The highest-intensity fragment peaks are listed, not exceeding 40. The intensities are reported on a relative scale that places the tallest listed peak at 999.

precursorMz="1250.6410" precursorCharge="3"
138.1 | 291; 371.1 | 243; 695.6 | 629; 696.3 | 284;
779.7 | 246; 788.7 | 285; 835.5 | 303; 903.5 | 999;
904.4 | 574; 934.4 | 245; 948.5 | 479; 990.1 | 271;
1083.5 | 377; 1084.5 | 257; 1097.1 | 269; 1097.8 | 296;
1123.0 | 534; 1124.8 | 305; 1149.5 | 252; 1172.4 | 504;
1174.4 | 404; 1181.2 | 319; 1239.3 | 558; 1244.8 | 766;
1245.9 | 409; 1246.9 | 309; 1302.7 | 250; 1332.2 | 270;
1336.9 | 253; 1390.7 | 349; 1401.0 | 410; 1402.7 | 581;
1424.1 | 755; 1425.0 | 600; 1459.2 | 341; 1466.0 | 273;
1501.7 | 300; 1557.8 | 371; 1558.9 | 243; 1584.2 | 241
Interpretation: RYDPAQATPPPPPLPSQYSQPAPPLSSSSLHIHSK selected as M+1
Reliability: tentative
Other possibilities: nothing close
Precursor neutral mass: 3748.901 Da (M+1 peak)
Interpreted peaks: y3+ (371.1) | y15++ (779.7) | b8+ (903.5) | b8+ M+1 (904.4) | b10+ (1097.8) | y21++ (1124.8) | y27++ (1424.1) | b14+ (1501.7) | y15+ (1557.8) | y15+ M+1 (1558.9)

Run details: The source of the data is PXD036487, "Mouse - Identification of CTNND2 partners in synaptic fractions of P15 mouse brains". Sample species: Mus musculus. Sample conditions: strain: Swiss; material: brain synaptic membrane fraction; time: postnatal day 15. Proteins were digested with trypsin. Setup: Orbitrap Fusion, HCD. Expect fragment mass errors of up to 0.5 m/z.